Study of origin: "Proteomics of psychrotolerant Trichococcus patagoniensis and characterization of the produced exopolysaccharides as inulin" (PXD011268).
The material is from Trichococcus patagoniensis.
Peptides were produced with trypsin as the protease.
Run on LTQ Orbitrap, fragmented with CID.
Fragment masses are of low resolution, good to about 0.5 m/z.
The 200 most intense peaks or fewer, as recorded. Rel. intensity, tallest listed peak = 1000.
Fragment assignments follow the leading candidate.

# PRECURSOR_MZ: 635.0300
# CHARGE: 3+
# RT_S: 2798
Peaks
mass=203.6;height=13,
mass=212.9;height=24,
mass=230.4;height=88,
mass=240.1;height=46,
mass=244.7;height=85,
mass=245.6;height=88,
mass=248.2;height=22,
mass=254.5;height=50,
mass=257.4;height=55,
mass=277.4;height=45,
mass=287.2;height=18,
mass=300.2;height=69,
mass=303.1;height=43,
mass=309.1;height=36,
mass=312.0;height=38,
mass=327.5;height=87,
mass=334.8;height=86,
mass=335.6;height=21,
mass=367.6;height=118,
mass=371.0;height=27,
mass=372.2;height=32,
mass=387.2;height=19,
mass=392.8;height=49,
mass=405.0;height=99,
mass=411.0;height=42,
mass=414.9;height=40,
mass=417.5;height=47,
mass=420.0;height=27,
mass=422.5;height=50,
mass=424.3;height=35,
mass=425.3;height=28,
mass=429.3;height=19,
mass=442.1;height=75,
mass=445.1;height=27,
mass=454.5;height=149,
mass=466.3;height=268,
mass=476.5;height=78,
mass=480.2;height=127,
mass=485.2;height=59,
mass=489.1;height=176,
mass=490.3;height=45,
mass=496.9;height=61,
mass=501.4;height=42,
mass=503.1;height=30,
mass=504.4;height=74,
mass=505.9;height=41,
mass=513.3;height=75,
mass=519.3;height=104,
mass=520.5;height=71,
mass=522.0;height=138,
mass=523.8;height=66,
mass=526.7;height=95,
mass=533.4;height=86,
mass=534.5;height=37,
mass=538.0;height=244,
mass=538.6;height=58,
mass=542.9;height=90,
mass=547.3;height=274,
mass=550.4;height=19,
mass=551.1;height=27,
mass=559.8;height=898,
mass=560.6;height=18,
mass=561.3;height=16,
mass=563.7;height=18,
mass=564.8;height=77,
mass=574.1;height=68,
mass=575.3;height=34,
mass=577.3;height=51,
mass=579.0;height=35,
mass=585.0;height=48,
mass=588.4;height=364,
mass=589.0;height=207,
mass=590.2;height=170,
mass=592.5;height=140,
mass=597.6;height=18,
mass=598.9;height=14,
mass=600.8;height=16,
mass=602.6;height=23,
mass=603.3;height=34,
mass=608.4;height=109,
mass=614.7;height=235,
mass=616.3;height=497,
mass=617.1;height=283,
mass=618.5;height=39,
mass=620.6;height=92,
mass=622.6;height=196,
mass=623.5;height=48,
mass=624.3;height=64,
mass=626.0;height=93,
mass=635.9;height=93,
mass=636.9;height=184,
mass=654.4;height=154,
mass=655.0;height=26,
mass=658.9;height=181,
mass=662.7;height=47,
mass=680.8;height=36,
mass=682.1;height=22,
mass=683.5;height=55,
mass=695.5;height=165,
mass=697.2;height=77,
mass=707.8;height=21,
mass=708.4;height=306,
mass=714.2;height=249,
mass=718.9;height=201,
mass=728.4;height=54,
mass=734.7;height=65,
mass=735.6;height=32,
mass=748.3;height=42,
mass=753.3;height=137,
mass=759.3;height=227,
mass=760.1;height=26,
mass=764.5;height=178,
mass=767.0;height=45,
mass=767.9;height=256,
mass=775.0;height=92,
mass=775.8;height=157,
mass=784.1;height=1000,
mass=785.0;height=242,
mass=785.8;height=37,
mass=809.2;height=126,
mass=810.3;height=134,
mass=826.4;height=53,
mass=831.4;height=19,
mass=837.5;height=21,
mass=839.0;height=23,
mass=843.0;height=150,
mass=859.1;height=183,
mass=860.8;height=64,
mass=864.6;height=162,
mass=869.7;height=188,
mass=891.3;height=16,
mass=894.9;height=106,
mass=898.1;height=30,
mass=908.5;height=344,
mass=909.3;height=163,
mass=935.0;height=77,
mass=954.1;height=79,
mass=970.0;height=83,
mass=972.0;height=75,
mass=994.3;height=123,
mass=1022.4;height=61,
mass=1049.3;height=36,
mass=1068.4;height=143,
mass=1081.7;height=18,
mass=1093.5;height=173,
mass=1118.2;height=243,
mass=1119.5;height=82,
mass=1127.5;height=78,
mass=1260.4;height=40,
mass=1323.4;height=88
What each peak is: y(2) at 248.2, y(4) at 466.3, y(6) at 708.4, y(8) at 908.5, y(10)(2+) at 559.8, y(11)(2+) at 616.3, y(13)(2+) at 695.5, y(17)(2+) at 894.9, b(4) at 442.1, b(5) at 513.3, b(11) at 1093.5, b(11)(2+) at 547.3, b(14)(2+) at 718.9, b(4)-H2O at 424.3, b(7)-NH3 at 654.4, b(12)-H2O(2+) at 589.0, b(15)(2+) or b(8) at 784.1, y(8) M+1 at 909.3
Leading candidate: LAKEATGLPIVTELMSTK picked at isotope +1
Est. probability: 99%
PTMs: none | Formula: C84H148N20O27S | Monoisotopic mass: 1901.0544 Da | Bonds covered: 10 of 17 | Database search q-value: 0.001 | Protein match: 3-deoxy-D-arabinoheptulosonate-7-phosphate synthase (C8U37_10596, A0A2T5IN00) | Protein positions: 152-169 | Precursor neutral mass: 1902.068 Da (M+1 peak)